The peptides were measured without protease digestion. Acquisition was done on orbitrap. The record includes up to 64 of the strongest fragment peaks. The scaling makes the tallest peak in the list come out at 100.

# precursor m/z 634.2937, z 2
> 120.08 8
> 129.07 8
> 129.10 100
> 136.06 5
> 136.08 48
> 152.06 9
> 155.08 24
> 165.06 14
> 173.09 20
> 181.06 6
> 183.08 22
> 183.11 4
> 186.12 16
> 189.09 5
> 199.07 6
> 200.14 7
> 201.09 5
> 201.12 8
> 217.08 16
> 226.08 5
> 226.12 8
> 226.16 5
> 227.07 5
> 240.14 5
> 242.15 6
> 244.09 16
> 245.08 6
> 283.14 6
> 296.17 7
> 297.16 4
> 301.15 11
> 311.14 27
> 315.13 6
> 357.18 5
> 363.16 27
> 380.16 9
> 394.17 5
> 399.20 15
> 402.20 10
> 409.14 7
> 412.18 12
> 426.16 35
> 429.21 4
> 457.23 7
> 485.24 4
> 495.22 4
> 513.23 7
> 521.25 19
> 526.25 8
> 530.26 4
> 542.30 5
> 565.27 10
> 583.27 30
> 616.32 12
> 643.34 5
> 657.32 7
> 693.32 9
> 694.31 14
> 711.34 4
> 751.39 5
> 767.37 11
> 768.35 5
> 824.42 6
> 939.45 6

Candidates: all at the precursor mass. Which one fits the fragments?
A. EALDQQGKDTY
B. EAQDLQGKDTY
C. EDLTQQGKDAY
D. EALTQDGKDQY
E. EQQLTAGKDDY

Which one? B, EAQDLQGKDTY. The number of matched b and y ions is 4 for A, 6 for B, 1 for C, 2 for D and 0 for E.

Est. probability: 0.99
Peak annotations:
mz,ion
136.08,immonium Y
173.09,a2+
183.08,b2-H2O+
201.09,b2+
301.15,a3+
311.14,b3-H2O+
315.13,int(AQD)
357.18,int(QDL)
402.20,int(GKDT)
426.16,b4-H2O+
429.21,int(QGKD)
485.24,int(QDLQ)
526.25,y4+
565.27,y5-H2O+
583.27,y5+
693.32,y6-H2O+
694.31,y6-NH3+
711.34,y6+
824.42,y7+
939.45,y8+